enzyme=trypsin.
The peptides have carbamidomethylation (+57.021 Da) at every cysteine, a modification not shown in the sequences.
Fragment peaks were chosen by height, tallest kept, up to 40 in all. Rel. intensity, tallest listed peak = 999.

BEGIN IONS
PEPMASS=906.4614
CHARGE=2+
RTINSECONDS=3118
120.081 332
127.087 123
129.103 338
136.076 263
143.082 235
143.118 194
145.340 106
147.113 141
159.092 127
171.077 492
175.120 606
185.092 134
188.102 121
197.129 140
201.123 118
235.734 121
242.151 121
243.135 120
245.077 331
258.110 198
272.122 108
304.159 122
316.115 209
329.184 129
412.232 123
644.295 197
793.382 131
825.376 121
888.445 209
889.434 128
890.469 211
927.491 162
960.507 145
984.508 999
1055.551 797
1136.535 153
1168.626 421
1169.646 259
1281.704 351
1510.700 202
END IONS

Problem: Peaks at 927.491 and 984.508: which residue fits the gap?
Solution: The residue matching the gap of 57.017 is glycine (G), residue mass 57.021.

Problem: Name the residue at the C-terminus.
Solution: Lysine, i.e. K.

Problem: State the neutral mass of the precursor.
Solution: The value is 1810.908 Da, the product of (m/z − 1.00728) and 2.

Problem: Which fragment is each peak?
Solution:
| m/z | ion |
|---|---|
| 147.11 | y1 +K |
| 412.23 | y4 +GHA |
| 927.49 | y9 |
| 984.51 | y10 +G |
| 1055.55 | y11 +A |
| 1168.63 | y12 +L |
| 1281.70 | y13 +L |
| 245.08 | b2 +DQ[Deamidated] |
| 316.12 | b3 +A |
| 644.30 | b6 +SQL |
| 129.10 | y1-H2O |
| 201.12 | y2-NH3 |
| 242.15 | internal-QL |
| 329.18 | internal-SQL |

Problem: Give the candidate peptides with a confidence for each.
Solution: DQ[Deamidated]ASQLLAGTEATLGHAK
P(correct): 98%
Lower-ranked matches: none

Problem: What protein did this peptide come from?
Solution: Laminin subunit alpha-5 (LAMA5, O15230), residues 2259 to 2276.